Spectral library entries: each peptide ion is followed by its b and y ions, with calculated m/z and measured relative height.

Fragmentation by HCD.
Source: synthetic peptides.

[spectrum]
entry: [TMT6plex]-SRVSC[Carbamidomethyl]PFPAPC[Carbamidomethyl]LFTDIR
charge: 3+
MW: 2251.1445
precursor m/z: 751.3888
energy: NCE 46
Ion m/z;INTENSITY;label
175.119;40.0;y1
237.155;14.0;b2++
286.690;2.0;b3++
288.203;100.0;y2
317.202;2.0;b1
330.206;7.0;b4++
403.230;2.0;y3
410.221;17.0;b5++
458.747;20.0;b6++
473.303;5.0;b2
504.278;2.0;y4
532.281;14.0;b7++
572.372;2.0;b3
580.808;5.0;b8++
616.326;7.0;b9++
651.346;5.0;y5
659.404;3.0;b4
744.868;1.0;b11++
764.430;4.0;y6
819.434;3.0;b5
916.487;2.0;b6
924.461;5.0;y7
925.468;2.0;b14++
1021.514;5.0;y8
1063.556;4.0;b7
1092.551;2.0;y9
1189.603;3.0;y10

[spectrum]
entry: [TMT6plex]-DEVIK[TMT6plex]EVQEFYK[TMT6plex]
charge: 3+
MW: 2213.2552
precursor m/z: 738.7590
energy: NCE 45
Ion m/z;INTENSITY;label
345.197;74.0;b1
376.276;45.0;y1
474.240;100.0;b2
522.329;15.0;b5++
539.339;24.0;y2
573.308;59.0;b3
586.850;27.0;b6++
636.384;7.0;b7++
686.407;43.0;y3
700.414;10.0;b8++
764.942;7.0;y8++
815.450;7.0;y4
943.509;7.0;y5
1042.577;5.0;y6
1043.650;4.0;b5
1171.620;3.0;y7
1172.693;4.0;b6

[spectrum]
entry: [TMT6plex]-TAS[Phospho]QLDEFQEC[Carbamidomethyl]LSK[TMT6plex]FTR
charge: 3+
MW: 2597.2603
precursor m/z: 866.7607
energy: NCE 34
Ion m/z;INTENSITY;label
175.119;44.0;y1
276.167;6.0;y2
331.218;26.0;b1
402.255;30.0;b2
423.235;10.0;y3
434.266;9.0;y5++
490.808;7.0;y6++
570.823;35.0;y7++
635.345;8.0;y8++
699.374;12.0;y9++
837.430;100.0;y11++
894.943;19.0;y12++
925.423;12.0;b6
951.485;11.0;y13++
1015.514;15.0;y14++
1054.466;8.0;b7
1140.640;9.0;y7
1212.582;5.0;b16++
1269.682;8.0;y8

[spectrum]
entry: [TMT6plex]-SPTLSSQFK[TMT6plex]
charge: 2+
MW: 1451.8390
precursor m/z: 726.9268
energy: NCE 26
Ion m/z;INTENSITY;label
317.202;100.0;b1
376.276;22.0;y1
515.303;9.0;b3
523.344;17.0;y2
568.829;27.0;y8++
628.387;17.0;b4
651.403;9.0;y3
715.419;9.0;b5
738.435;14.0;y4
802.451;5.0;b6
825.467;22.0;y5
930.509;8.0;b7
938.551;7.0;y6
1039.599;3.0;y7
1077.578;7.0;b8
1136.651;52.0;y8

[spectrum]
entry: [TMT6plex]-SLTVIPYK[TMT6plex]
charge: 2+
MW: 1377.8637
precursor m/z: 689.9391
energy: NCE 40
Ion m/z;INTENSITY;label
317.202;37.0;b1
376.276;43.0;y1
430.286;26.0;b2
531.334;74.0;b3
539.339;11.0;y2
630.402;65.0;b4
636.392;100.0;y3
743.486;30.0;b5
749.476;16.0;y4
848.544;3.0;y5
949.592;4.0;y6
1062.676;1.0;y7

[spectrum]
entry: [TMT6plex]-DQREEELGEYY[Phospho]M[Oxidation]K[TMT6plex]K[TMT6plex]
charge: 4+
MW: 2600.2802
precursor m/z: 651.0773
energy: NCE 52
Ion m/z;INTENSITY;label
315.182;14.0;b3++
345.197;100.0;b1
367.270;8.0;y2++
376.276;53.0;y1
379.703;8.0;b4++
444.225;16.0;b5++
473.256;17.0;b2
508.746;23.0;b6++
565.288;6.0;b7++
593.799;14.0;b8++
629.357;3.0;b3
658.320;18.0;b9++
739.852;3.0;b10++
758.399;2.0;b4
887.442;3.0;b5
1016.485;7.0;b6
1186.590;2.0;b8
1315.633;4.0;b9

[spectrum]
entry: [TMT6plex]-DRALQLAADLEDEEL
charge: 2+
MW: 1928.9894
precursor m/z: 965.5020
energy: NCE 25
Ion m/z;INTENSITY;label
132.102;2.0;y1
261.145;4.0;y2
345.197;19.0;b1
390.187;2.0;y3
499.303;6.0;b7++
501.298;4.0;b2
505.214;3.0;y4
534.822;8.0;b8++
572.335;2.0;b3
592.335;86.0;b9++
634.257;3.0;y5
648.877;15.0;b10++
685.419;5.0;b4
713.399;32.0;b11++
747.341;10.0;y6
770.912;100.0;b12++
813.478;8.0;b5
835.433;58.0;b13++
862.368;2.0;y7
899.955;86.0;b14++
926.562;10.0;b6
933.405;2.0;y8
997.599;9.0;b7
1004.442;2.0;y9
1068.636;7.0;b8
1183.663;15.0;b9
1296.747;3.0;b10
1425.790;4.0;b11
1540.817;2.0;b12
1585.807;3.0;y14
1669.859;2.0;b13